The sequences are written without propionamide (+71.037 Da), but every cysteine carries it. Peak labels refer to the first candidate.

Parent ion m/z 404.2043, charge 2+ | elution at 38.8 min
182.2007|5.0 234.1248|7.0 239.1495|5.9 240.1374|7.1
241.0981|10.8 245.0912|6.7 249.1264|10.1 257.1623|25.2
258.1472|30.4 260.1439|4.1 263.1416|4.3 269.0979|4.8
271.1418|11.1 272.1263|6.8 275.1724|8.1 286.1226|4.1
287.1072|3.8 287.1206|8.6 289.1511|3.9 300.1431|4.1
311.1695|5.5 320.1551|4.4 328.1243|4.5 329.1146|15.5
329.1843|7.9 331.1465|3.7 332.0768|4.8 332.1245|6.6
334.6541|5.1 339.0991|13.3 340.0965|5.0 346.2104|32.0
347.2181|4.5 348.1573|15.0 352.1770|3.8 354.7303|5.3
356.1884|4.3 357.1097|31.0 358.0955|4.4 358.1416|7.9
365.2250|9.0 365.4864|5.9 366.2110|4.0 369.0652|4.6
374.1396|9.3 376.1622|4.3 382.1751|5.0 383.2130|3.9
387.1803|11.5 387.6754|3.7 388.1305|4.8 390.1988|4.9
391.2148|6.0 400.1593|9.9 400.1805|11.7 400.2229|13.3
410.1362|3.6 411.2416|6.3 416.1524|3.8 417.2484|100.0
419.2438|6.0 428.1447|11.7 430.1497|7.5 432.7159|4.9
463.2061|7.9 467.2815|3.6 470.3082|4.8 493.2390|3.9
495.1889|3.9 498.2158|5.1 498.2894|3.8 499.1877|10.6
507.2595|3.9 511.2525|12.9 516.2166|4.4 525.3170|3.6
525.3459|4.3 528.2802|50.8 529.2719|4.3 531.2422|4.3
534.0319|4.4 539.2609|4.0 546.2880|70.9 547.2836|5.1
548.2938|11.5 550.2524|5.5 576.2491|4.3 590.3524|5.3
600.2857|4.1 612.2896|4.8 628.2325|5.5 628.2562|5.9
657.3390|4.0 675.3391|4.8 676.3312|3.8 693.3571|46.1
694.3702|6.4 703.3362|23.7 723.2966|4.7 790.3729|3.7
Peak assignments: 275.1724 y2 +QK; 346.2104 y3 +A; 417.2484 y4 +A; 546.2880 y5 +E; 693.3571 y6 +F; 257.1623 y2-H2O; 258.1472 y2-NH3; 329.1843 y3-NH3; 400.2229 y4-NH3; 528.2802 y5-H2O; 529.2719 y5-NH3; 675.3391 y6-H2O; 676.3312 y6-NH3; 245.0912 b2-NH3; 374.1396 b3-NH3; 516.2166 b5-NH3; 234.1248 a2; 271.1418 internal AAQ; 272.1263 internal EAA; 348.1573 internal FEA
Call: NFEAAQK [confident]
Modified residues: none
Molecular formula: C35H54N10O12
Calculated mass: 806.3923 Da
Precursor mass error: +2.2 ppm
Explained intensity: 47%
Neutral mass: 806.394 Da
Specificity: one end was not made by the enzyme
Residues the ladder does not order: Q6-K7

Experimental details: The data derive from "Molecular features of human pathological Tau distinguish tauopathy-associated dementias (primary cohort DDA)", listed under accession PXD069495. The origin of the sample is Homo sapiens. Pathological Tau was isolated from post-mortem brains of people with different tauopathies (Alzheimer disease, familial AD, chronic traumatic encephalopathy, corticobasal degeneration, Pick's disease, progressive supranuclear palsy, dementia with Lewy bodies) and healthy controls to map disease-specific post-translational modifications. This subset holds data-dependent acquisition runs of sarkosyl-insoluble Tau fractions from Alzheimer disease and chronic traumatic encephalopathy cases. Sample details: material: cerebral cortex; clinical group: Alzheimer disease; extract: sarkosyl-insoluble fraction. Protease for the digest: trypsin. Recorded on timsTOF Pro.